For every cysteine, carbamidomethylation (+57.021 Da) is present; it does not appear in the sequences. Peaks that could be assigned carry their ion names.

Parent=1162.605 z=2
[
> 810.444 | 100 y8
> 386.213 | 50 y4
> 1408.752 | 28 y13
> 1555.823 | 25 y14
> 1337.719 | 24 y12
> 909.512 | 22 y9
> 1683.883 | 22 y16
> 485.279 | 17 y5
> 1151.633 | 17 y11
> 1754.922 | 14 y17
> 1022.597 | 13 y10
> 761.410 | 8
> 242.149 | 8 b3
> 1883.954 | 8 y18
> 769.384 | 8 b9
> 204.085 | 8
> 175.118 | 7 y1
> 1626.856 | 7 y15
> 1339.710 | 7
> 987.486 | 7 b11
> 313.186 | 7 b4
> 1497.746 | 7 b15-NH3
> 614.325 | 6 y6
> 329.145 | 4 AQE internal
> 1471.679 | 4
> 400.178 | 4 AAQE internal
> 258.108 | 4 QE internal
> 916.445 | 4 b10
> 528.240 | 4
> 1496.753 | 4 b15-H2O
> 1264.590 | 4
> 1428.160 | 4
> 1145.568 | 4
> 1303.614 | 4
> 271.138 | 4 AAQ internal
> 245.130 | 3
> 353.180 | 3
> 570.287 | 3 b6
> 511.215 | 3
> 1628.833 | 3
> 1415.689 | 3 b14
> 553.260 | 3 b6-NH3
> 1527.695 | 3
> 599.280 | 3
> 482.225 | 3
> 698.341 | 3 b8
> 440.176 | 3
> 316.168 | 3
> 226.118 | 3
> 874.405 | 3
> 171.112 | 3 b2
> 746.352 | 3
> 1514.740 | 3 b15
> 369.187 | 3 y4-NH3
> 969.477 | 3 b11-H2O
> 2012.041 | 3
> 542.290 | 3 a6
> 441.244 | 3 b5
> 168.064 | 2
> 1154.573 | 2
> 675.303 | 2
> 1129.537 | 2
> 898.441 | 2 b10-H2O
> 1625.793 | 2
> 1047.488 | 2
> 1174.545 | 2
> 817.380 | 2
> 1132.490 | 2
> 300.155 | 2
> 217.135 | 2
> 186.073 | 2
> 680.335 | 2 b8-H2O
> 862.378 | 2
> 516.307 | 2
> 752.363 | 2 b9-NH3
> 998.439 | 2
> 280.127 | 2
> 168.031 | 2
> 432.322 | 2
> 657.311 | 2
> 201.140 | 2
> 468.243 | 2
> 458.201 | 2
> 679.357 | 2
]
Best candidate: GIAAQEAGAFAWEIVPVEVPGGR
Probability correct: 0.99
Close rivals: -
Mods: none; Monoisotopic mass: 2323.1961 Da; Explained intensity: 77%; Backbone bonds with an ion: 18 of 22; Stretches of unproven order: G1-I2, P16-V17, P20-G22

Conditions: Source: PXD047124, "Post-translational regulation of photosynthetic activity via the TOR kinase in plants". Sample organism: Nicotiana benthamiana. Sample conditions: material: leaf; treatment: biotin labelling; time: 2 h; extract: streptavidin enrichment of biotinylated proteins. The protein sample was treated with trypsin for digestion. Instrument used: Q Exactive. Fragmentation used: HCD.